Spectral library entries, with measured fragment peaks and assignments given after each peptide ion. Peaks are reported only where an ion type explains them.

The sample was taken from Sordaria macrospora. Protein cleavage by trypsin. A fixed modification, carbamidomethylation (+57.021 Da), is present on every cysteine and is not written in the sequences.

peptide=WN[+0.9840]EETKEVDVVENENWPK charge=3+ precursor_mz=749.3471
(187.107, 7%) int VD-CO
(201.124, 8%) int EV-CO
(215.102, 9%) int VD
(226.154, 9%) y2-H2O
(229.118, 8%) int EV
(230.149, 6%) int TK
(244.094, 9%) int EN
(244.165, 48%) y2
(285.086, 14%) b2-NH3
(358.135, 5%) int NEN
(414.130, 14%) b3-NH3
(430.244, 13%) y3
(431.155, 3%) b3
(472.240, 4%) int KEVD
(543.169, 6%) b4-NH3
(544.286, 13%) y4
(560.198, 3%) b4
(566.742, 3%) b9(2+)
(644.224, 5%) b5-NH3
(673.334, 6%) y5
(772.316, 6%) b6-NH3
(787.373, 58%) y6
(898.404, 17%) y7-H2O
(899.395, 13%) y7-NH3
(900.374, 6%) b7-H2O
(901.353, 20%) b7-NH3
(916.415, 100%) y7
(918.379, 8%) b7
(998.449, 5%) y8-NH3
(1000.423, 13%) b8-NH3
(1015.484, 66%) y8
(1017.445, 13%) b8
(1115.448, 53%) b9-NH3
(1132.477, 25%) b9
(1214.529, 13%) b10-NH3
(1229.571, 25%) y10
(1231.546, 23%) b10
(1330.619, 4%) b11
(1457.686, 13%) y12
Match probability: 0.99